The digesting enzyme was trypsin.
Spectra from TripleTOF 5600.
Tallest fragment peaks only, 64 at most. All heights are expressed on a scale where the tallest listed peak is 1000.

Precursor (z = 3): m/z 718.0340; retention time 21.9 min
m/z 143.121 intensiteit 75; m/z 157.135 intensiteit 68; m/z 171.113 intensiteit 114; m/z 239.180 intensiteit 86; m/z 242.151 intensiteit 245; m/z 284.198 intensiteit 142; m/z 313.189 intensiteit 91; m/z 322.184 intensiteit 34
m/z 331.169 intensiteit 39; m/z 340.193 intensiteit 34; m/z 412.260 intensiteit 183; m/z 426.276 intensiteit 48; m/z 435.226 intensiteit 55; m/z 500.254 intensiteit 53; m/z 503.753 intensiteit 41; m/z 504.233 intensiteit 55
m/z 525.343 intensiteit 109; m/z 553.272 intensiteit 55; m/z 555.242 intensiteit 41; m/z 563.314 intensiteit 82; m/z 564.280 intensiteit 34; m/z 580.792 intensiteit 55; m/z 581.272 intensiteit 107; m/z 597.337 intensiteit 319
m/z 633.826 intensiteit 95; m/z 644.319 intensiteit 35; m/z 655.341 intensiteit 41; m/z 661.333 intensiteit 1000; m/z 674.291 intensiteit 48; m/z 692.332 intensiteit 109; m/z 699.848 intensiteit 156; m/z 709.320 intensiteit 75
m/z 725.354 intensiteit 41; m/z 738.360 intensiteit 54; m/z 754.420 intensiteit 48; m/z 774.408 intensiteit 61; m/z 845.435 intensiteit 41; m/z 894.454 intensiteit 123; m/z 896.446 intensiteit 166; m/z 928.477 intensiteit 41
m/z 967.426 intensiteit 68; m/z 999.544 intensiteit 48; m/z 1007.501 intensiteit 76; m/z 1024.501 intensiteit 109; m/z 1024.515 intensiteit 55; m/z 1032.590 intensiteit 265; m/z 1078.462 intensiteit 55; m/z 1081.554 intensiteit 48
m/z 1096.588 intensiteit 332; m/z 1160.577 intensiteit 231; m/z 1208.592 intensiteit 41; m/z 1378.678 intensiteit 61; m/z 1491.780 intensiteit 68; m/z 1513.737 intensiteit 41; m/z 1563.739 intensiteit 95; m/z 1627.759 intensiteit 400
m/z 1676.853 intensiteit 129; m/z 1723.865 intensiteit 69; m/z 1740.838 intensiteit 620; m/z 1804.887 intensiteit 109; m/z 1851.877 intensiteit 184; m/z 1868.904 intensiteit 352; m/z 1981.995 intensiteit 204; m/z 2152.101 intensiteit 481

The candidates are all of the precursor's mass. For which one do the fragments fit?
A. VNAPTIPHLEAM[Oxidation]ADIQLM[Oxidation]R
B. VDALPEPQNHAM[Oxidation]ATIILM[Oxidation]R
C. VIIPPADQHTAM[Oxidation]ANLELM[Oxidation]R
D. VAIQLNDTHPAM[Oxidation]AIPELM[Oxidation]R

Choice D, VAIQLNDTHPAM[Oxidation]AIPELM[Oxidation]R.

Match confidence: almost certain, 99%
Assignments: 564.280 = y4; 661.333 = y5; 331.169 = y5(2+); 774.408 = y6; 1160.577 = y10; 580.792 = y10(2+); 699.848 = y12(2+); 1513.737 = y13; 1627.759 = y14; 1740.838 = y15; 1868.904 = y16; 1981.995 = y17; 171.113 = b2; 284.198 = b3; 412.260 = b4; 525.343 = b5; 754.420 = b7; 1378.678 = b13; 1491.780 = b14; 597.337 = y5-64; 644.319 = y5-17; 1096.588 = y10-64; 1676.853 = y15-64; 1851.877 = y16-17; 2152.101 = precursor; 242.151 = internal IQ; 313.189 = internal AIQ; 500.254 = internal PAM[Oxidation]AI